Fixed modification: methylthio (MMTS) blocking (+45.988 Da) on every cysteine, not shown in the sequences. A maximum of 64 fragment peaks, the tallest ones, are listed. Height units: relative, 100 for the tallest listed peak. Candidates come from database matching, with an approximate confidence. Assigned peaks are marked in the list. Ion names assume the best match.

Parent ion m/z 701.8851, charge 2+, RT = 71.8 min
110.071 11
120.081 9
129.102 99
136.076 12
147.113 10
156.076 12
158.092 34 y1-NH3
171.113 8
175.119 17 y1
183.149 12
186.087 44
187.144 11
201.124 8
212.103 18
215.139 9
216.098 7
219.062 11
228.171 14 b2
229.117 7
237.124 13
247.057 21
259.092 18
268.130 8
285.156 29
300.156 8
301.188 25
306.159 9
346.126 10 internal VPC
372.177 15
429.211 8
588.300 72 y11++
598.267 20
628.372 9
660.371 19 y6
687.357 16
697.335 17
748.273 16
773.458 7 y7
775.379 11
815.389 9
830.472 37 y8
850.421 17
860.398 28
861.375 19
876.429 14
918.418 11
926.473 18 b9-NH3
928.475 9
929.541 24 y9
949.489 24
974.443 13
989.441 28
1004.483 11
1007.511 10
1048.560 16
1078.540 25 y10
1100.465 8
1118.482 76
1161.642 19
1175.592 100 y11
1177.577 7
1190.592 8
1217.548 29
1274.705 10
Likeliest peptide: KVPCVGLSIGVER, 99%
Modifications: only the fixed ones
Error: +6.0 ppm
Bonds covered: 7 of 12
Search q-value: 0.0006
Observed mass: 1401.756 Da
Order taken from the database: K1-V2, S8-E12

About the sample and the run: Material from Rattus norvegicus was analysed. Experimental condition: strain: BXH6 recombinant inbred; material: liver; genotype: wild type. Protein digestion was performed with trypsin. Instrument: Orbitrap Exploris 480 (fragmentation by HCD).